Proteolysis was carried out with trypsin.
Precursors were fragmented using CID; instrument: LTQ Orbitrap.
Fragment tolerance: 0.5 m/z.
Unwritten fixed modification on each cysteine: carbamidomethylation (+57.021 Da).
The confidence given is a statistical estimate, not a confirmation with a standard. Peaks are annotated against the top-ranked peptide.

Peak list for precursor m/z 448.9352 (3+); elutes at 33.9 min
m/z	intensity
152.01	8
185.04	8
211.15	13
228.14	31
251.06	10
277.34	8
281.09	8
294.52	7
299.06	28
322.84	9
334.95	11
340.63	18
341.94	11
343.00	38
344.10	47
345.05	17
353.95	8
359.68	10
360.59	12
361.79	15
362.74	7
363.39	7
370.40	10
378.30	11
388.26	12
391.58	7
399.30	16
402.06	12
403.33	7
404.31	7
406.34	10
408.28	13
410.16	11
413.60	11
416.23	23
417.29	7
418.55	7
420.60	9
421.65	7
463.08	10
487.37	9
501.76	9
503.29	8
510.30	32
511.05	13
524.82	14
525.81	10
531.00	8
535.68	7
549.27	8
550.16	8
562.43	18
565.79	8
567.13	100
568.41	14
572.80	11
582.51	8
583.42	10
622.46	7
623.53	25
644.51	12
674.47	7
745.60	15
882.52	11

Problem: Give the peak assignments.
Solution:
674.47: y6
745.60: y7 +A
882.52: y8 +H
510.30: y9(2+) +H
567.13: y10(2+) +L
623.53: y11(2+) +L
416.23: y11(3+)
582.51: b5-H2O

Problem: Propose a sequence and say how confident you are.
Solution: VLLHHAANSVKR (prob. 99%)

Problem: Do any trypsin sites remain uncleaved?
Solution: The enzyme failed to cut after K11, giving a count of 1.

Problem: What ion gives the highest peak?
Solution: Assignment for m/z 567.13: y10(2+), i.e. the last 10 residues (LHHAANSVKR), charge 2+.